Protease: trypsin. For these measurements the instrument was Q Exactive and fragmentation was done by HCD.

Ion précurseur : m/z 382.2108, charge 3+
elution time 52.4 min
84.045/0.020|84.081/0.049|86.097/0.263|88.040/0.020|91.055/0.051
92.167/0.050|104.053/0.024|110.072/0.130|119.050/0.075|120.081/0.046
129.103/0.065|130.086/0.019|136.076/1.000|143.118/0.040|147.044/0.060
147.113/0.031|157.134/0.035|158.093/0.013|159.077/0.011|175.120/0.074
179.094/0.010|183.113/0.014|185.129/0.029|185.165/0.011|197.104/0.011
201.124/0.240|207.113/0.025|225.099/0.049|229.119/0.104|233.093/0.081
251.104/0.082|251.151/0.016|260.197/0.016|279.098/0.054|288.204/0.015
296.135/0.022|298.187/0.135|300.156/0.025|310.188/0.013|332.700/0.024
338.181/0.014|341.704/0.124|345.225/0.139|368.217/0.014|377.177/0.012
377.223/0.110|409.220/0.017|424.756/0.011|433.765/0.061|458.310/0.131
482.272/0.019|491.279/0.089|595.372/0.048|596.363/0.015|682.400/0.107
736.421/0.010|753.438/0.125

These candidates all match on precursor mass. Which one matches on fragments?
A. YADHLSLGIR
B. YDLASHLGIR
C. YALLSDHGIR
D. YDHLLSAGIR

B, namely YDLASHLGIR. The b and y ion matches total 5 for A, 13 for B, 4 for C and 6 for D.

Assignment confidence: confident
Fragment assignments: 175.120 (y1), 288.204 (y2), 345.225 (y3), 458.310 (y4), 595.372 (y5), 298.187 (y5²⁺), 682.400 (y6), 341.704 (y6²⁺), 753.438 (y7), 377.223 (y7²⁺), 433.765 (y8²⁺), 491.279 (y9²⁺), 279.098 (b2), 158.093 (y1-NH3), 332.700 (y6-H2O²⁺), 368.217 (y7-H2O²⁺), 424.756 (y8-H2O²⁺), 482.272 (y9-H2O²⁺), 251.104 (a2), 157.134 (internal-LA-CO), 159.077 (internal-AS), 185.129 (internal-LA), 197.104 (internal-SH-CO), 201.124 (internal-DL-CO), 225.099 (internal-SH), 229.119 (internal-DL), 251.151 (internal-HL), 296.135 (internal-ASH), 300.156 (internal-DLA), 338.181 (internal-SHL), 409.220 (internal-LASH), 86.097 (immonium L/I), 88.040 (immonium D), 110.072 (immonium H), 136.076 (immonium Y)